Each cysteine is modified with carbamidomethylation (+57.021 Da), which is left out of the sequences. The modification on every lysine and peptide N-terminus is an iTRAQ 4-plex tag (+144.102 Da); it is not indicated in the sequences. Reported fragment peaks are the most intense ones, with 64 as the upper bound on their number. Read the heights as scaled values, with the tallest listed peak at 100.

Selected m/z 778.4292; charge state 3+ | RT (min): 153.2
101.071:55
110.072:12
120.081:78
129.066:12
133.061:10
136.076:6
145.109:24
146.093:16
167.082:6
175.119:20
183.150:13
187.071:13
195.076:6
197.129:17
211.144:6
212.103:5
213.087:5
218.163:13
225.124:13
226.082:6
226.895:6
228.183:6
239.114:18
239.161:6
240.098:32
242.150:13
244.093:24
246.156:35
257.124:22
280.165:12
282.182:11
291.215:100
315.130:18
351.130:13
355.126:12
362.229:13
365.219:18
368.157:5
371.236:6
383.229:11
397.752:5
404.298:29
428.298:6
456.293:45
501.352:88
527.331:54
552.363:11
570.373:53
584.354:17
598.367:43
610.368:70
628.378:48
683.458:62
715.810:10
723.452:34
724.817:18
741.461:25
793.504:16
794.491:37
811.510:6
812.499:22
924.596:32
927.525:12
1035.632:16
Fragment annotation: 291.215 is y1+; 404.298 is y2+; 501.352 is y3+; 246.156 is b1+; 456.293 is b3+; 527.331 is b4+; 628.378 is b5+; 741.461 is b6+; 812.499 is b7+; 927.525 is b8+; 570.373 is y4-H3PO4+; 683.458 is y5-H3PO4+; 811.510 is y6-H3PO4+; 924.596 is y7-H3PO4+; 610.368 is b5-H2O+; 723.452 is b6-H2O+; 794.491 is b7-H2O+; 218.163 is a1+; 428.298 is a3+; 183.150 is internal-PL-CO; 187.071 is internal-AD; 211.144 is internal-PL; 242.150 is internal-QL; 244.093 is internal-DQ; 257.124 is internal-QQ; 282.182 is internal-PLA; 315.130 is internal-ADQ; 383.229 is internal-PLAT; 101.071 is immonium Q; 145.109 is cleaved tag
Candidate sequences: {"TPLATIADQQQLQLS[+79.9663]PLK": 0.99}
Mods: phosphorylation on S15
Molecular formula: C95[13C]6H174N25[15N]2O33P
Calculated monoisotopic mass: 2332.2647 Da
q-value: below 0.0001
Organism: Mus musculus
Precursor neutral mass: 2332.266 Da
Order taken from the database: P2-L3, Q9-S15

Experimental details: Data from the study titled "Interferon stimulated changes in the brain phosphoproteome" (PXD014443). The biological source of the sample is Mus musculus. The sample was digested using trypsin. The measurements were made on Q Exactive.